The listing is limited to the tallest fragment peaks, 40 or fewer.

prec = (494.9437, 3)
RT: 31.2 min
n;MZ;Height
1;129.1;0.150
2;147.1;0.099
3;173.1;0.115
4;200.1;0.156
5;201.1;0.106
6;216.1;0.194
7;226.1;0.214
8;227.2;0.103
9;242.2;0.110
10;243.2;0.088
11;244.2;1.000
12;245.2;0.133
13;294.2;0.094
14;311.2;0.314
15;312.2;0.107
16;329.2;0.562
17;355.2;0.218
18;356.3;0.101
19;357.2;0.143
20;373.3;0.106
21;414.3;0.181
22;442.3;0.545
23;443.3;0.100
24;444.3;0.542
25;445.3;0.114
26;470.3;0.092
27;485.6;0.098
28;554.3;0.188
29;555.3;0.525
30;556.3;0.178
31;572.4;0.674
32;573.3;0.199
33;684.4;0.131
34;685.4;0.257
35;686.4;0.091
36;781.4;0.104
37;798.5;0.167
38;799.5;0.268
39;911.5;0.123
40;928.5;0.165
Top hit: ISQIIENIQAEPK (confident, 99%)
Formula: C65H111N17O22
Precursor error: +0.2 ppm
Bonds covered: 10 of 12
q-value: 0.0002
Protein match: LytR/CpsA/Psr regulator C-terminal domain-containing protein (Ccel_1365, B8I1C1)
Residues: 139-151
Observed mass: 1481.809 Da
Order not fixed by the main ion series: I1-Q3
Assigned peaks:
y(1)-H2O 129.1
y(1) 147.1
a(2) 173.1
y(2)-H2O 226.1
y(2) 244.2
b(3)-H2O 311.2
b(3) 329.2
y(3)-H2O 355.2
y(3) 373.3
a(4) 414.3
b(4) 442.3
b(4) iso1 443.3
y(4) 444.3
y(4) iso1 445.3
y(5)-H2O 554.3
b(5) 555.3
b(5) iso1 556.3
y(5) 572.4
y(5) iso1 573.3
b(6) 684.4
y(6) or y(12)^2+ 685.4
y(7)-H2O or b(7)-NH3 781.4
b(7) 798.5
y(7) 799.5
b(8) 911.5
y(8) 928.5

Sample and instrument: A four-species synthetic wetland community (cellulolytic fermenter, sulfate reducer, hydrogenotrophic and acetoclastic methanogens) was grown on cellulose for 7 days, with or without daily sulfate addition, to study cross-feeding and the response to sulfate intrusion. Sample conditions: organism: Ruminiclostridium cellulolyticum + Desulfovibrio vulgaris + Methanospirillum hungatei + Methanosaeta concilii; strain: H10 + Hildenborough + JF-1 + GP6; material: cells (quad-culture cell pellet); medium: modified VM medium with 10 g/L cellulose. Digest: trypsin. Instrument: LTQ Orbitrap Elite; fragmentation: HCD. MS2 resolution: low (0.5 m/z tolerance).